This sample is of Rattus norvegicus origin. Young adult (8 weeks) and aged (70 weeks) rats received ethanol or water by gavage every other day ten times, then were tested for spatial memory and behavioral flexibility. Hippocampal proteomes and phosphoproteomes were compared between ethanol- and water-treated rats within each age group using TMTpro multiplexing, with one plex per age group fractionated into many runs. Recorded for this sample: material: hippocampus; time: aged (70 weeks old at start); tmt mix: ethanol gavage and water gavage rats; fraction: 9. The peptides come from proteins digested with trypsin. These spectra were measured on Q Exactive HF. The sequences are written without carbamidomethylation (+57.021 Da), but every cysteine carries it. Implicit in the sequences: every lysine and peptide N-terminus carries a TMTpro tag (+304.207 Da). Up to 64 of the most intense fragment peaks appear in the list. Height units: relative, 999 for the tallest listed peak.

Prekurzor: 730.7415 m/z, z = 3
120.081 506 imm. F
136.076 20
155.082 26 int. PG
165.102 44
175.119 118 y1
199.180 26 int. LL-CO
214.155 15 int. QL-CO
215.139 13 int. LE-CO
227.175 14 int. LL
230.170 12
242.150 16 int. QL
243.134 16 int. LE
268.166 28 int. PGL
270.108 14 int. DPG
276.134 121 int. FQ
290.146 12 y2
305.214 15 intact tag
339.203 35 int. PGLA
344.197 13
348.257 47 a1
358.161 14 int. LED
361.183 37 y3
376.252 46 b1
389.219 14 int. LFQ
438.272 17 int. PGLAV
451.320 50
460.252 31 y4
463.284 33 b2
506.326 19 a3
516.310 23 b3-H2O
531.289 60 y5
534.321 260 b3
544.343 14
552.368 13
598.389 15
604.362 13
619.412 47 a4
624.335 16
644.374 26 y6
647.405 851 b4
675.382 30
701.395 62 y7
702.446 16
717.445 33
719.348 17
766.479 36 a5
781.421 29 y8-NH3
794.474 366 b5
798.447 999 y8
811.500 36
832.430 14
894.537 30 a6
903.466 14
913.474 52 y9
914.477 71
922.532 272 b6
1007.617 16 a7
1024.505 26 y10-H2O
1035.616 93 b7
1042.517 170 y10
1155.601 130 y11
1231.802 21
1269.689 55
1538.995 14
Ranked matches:
- ASALFQLLEDPGLAVADR (99%)
Modified residues: only the fixed ones | Molecular formula: C92[13C]7H161N23[15N]2O30 | Monoisotopic mass: 2189.2017 Da | Precursor error: +0.5 ppm | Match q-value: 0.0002 | Protein's organism: Rattus norvegicus | Precursor neutral mass: 2189.203 Da | Order not shown by the fragments: none